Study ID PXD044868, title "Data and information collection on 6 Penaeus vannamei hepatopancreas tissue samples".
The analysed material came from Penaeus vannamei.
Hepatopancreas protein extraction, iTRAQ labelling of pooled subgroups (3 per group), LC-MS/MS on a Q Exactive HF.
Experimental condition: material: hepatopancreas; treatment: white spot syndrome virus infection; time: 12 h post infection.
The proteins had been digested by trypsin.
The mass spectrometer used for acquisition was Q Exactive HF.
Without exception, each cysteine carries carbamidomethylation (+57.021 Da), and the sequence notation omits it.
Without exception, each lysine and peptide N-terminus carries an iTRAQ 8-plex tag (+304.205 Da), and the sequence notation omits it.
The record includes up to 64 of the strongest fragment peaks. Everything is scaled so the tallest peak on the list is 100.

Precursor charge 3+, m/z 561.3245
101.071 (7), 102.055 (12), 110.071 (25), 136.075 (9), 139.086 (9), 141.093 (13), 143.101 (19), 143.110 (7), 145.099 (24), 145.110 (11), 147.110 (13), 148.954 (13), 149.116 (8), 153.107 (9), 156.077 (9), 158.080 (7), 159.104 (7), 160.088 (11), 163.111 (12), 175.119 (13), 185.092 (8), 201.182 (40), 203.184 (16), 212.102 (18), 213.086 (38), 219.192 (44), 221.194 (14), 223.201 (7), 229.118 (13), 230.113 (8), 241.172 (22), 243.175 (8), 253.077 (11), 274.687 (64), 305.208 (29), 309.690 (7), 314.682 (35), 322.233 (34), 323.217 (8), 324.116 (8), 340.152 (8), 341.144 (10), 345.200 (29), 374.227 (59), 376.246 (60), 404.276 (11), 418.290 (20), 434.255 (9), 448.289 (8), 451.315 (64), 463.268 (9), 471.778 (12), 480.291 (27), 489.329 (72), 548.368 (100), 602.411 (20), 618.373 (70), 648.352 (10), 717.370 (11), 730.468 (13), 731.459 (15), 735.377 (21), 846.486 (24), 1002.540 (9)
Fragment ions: 451.315 (y1), 548.368 (y2), 274.687 (y2^2+), 376.246 (b1), 489.329 (b2), 618.373 (b3), 731.459 (b4), 846.486 (b5), 1002.540 (b7-H2O), 102.055 (Imm-E), 305.208 (intact tag)
Rank 1: AIELDSSNPK
How sure: confident
Runners-up: none in contention
Modified residues: only the fixed ones; Calculated mass: 1680.9508 Da; Matched intensity: 38%; Cleavages seen: 7 of 9; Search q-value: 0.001; Protein match: Peptidyl-prolyl cis-trans isomerase D (C7M84_005748, A0A3R7PLG0); Observed mass: 1680.952 Da; Residues the ladder does not order: S6-N8